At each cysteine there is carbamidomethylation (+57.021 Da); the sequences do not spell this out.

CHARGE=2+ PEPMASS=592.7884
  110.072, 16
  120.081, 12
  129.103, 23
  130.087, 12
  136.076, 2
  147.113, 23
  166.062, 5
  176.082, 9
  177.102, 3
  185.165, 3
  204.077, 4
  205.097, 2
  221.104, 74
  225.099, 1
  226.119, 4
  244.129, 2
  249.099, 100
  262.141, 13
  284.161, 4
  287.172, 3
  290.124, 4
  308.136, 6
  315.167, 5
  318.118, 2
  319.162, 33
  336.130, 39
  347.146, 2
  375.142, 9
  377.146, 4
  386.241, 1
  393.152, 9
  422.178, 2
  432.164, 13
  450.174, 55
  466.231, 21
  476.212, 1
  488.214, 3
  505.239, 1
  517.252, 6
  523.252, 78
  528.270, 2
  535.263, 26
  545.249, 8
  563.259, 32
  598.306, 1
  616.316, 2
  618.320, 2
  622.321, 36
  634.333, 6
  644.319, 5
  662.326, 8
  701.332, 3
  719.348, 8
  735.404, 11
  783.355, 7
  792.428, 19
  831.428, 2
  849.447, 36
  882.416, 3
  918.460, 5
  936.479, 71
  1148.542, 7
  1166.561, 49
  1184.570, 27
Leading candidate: [-17.0265]-QHSGGLVGFGDK
Conf.: confident, 99%
Other contenders: none
Molecular formula: C52H77N15O17
Calculated monoisotopic mass: 1183.5622 Da
Precursor mass error: +0.1 ppm
Explained intensity: 87%
Taxon: Trypanosoma brucei
Peak assignments: 147.113: y1, 262.141: y2, 319.162: y3, 466.231: y4, 523.252: y5, 622.321: y6, 735.404: y7, 792.428: y8, 849.447: y9, 936.479: y10, 249.099: b2, 336.130: b3, 393.152: b4, 450.174: b5, 563.259: b6, 662.326: b7, 719.348: b8, 129.103: y1-H2O, 130.087: y1-NH3, 244.129: y2-H2O, 505.239: y5-H2O, 528.270: y11-H2O^2+, 318.118: b3-H2O, 375.142: b4-H2O, 432.164: b5-H2O, 545.249: b6-H2O, 644.319: b7-H2O, 701.332: b8-H2O, 221.104: a2, 308.136: a3, 422.178: a5, 535.263: a6, 634.333: a7, 1184.570: parent, 177.102: int. GF-CO, 205.097: int. GF, 225.099: int. HS, 315.167: int. SGGL, 377.146: int. GFGD, 110.072: imm. H, 120.081: imm. F

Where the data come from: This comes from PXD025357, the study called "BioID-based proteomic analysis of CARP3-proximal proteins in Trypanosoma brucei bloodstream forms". The specimen is from Trypanosoma brucei. Experimental condition: material: cells; time: bloodstream form. The digest was prepared with trypsin. Instrument: Q Exactive. Charge deconvolution was applied to those fragments whose charge was readable.